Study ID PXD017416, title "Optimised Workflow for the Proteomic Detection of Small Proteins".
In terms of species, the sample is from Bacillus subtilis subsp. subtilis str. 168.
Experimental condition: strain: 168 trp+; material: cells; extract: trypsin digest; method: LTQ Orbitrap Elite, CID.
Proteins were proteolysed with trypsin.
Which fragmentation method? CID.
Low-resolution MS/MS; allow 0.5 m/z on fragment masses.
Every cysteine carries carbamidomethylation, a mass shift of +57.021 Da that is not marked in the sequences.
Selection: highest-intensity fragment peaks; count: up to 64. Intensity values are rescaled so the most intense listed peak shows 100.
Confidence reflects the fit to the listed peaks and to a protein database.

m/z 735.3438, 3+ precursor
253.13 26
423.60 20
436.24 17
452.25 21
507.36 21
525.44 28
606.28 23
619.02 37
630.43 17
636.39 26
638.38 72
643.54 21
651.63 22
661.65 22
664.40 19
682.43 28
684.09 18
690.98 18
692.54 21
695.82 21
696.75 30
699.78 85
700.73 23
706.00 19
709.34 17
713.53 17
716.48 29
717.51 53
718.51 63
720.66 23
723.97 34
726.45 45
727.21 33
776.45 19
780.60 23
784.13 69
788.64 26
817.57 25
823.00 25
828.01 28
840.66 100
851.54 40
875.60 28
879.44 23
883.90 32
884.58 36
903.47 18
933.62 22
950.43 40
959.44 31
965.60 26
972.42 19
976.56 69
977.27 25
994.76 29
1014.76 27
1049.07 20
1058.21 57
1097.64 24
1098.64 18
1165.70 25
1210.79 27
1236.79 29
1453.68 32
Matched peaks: 253.13 -> y2; 507.36 -> y5-H2O; 525.44 -> y5; 638.38 -> y6; 716.48 -> b7; 718.51 -> b13-H2O²⁺; 784.13 -> b14²⁺; 840.66 -> b15²⁺; 879.44 -> y8; 883.90 -> b16²⁺; 950.43 -> b9; 976.56 -> b18²⁺; 994.76 -> y9; 1049.07 -> b19-H2O²⁺; 1058.21 -> b19²⁺; 1097.64 -> b10; 1098.64 -> b10 13C; 1210.79 -> b11; 1453.68 -> b13
Putative IDs:
* SNDENGVAYFIDQLLSGQYA (0.90)
Mods: none; Molecular formula: C97H142N24O35; Error: +1.2 ppm; Cleavages seen: 11 of 19; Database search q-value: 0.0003; Protein match: 5-amino-6-(5-phospho-D-ribitylamino)uracil phosphatase YwtE (ywtE, P96741); Residues: 267-286; Order not fixed by the main ion series: S1-V7, A8-Y9, G17-Q18